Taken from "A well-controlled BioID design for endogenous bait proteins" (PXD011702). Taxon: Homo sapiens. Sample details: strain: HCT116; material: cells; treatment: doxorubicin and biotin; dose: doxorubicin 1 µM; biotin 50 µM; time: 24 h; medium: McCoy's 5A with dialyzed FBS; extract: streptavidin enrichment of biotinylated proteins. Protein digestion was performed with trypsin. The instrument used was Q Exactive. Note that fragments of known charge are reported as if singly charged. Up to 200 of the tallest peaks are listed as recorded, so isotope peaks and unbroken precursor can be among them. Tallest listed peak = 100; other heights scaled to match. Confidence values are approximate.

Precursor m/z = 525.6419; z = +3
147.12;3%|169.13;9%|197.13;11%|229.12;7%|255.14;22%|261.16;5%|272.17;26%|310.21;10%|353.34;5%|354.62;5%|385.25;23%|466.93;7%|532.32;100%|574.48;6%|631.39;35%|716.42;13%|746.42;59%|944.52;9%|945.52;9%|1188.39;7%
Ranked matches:
* MKPVIFLDVFLPR - confident
PTMs: none
Theoretical neutral mass: 1573.9054 Da
Precursor error: -1.0 ppm
Explained intensity: 91%
Protein: DNA-dependent protein kinase catalytic subunit (PRKDC, P78527)
Position in protein: 901-913
Organism: Homo sapiens
Termini: one end was not made by the enzyme
Order taken from the database: M1-F6, P12-R13
Labelled peaks: 169.13 = internal PV-CO, 197.13 = internal PV, 229.12 = internal LD, 255.14 = y2-NH3+, 261.16 = internal IF, 272.17 = y2+, 310.21 = internal PVI, 385.25 = y3+, 532.32 = y4+, 631.39 = y5+, 716.42 = b6+, 746.42 = y6+, 944.52 = b8+, 945.52 = b8+ iso1